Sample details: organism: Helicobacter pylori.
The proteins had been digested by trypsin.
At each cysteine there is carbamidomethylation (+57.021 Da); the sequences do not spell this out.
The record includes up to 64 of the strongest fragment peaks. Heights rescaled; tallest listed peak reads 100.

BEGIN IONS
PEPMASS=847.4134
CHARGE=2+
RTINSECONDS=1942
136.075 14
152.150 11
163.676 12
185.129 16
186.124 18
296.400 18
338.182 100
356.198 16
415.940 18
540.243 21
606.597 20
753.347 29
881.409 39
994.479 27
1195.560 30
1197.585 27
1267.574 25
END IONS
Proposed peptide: IANGADSALQNVSDYR
Assignment confidence: 99%
Other candidates: none in contention
Monoisotopic mass: 1692.8067 Da
Error: +3.3 ppm
Explained intensity: 65%
Backbone bonds with an ion: 8 of 15
Protein match: Uncharacterized MscS family protein HP_0415 (HP_0415, O25170)
Location: 515-530
Species: Helicobacter pylori
Fragment annotation: 136.075 (Y immonium) | 185.129 (b(2)) | 338.182 (y(2)) | 356.198 (b(4)) | 540.243 (y(4)) | 753.347 (y(6)) | 881.409 (y(7)) | 994.479 (y(8)) | 1267.574 (y(11))